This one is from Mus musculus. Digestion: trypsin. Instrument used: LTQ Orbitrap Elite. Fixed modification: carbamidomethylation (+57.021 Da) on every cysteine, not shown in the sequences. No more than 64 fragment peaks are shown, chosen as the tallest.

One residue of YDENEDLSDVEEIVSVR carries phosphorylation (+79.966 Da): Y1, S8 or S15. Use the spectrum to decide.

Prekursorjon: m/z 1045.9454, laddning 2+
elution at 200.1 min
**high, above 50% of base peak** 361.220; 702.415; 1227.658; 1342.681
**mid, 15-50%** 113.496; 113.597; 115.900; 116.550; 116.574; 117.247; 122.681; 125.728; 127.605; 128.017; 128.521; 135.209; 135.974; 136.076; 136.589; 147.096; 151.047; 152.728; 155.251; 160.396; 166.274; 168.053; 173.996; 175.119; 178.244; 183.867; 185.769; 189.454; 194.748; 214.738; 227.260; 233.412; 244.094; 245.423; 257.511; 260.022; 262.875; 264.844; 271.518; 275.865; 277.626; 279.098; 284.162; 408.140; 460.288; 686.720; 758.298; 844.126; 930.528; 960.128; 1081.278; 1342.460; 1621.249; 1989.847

It is on S8, making the peptide YDENEDLS[Phospho]DVEEIVSVR. b2 at 279.098 and b3 at 408.140 can be matched with the modification on S8, but not with it on Y1. For y3 at 361.220, y4 at 460.288 and y6 at 702.415, S8 gives a match and placement on S15 gives none.

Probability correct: 99%
Peak identities: 136.076: Imm-Y | 175.119: y1 | 279.098: b2 | 361.220: y3 | 408.140: b3 | 460.288: y4 | 702.415: y6 | 930.528: y8 | 1227.658: y11-H3PO4 | 1342.681: y12-H3PO4